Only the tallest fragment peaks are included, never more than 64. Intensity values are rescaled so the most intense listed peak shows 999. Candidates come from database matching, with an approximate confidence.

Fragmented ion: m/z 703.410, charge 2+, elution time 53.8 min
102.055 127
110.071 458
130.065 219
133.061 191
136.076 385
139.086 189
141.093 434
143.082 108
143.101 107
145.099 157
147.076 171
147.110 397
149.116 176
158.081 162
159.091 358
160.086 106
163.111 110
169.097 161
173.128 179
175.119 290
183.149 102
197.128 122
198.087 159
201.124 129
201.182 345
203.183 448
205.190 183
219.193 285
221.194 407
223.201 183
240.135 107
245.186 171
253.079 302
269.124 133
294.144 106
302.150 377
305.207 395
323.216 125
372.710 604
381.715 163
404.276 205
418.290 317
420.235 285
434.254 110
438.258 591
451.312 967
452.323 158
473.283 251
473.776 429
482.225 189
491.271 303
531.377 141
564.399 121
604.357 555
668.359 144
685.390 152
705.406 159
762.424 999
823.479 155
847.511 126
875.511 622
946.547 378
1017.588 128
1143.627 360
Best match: [iTRAQ8plex]-DAITGLAAGSIL (confidence 0.99)
Elemental formula: C55[13C]7H108N15[15N]O20 | Calculated mass: 1404.8131 Da | Share of listed intensity explained: 24% | Cleavages seen: 9 of 11 | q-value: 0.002 | Protein: Oplophorus-luciferin 2-monooxygenase non-catalytic subunit (C7M84_006062, A0A423TG08) | Residues: 271-282 | Taxon: Penaeus vannamei | Termini: one end was not made by the enzyme
Peak identities: 245.186: y2, 420.235: b1, 491.271: b2, 604.357: b3, 705.406: b4, 762.424: b5, 847.511: a6, 875.511: b6, 946.547: b7, 1017.588: b8, 1143.627: b10-H2O

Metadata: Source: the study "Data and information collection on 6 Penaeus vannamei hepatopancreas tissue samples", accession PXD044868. The sample derives from Penaeus vannamei. Recorded for this sample: material: hepatopancreas; treatment: white spot syndrome virus infection; time: 12 h post infection. The digesting enzyme was trypsin. The data come from Q Exactive HF.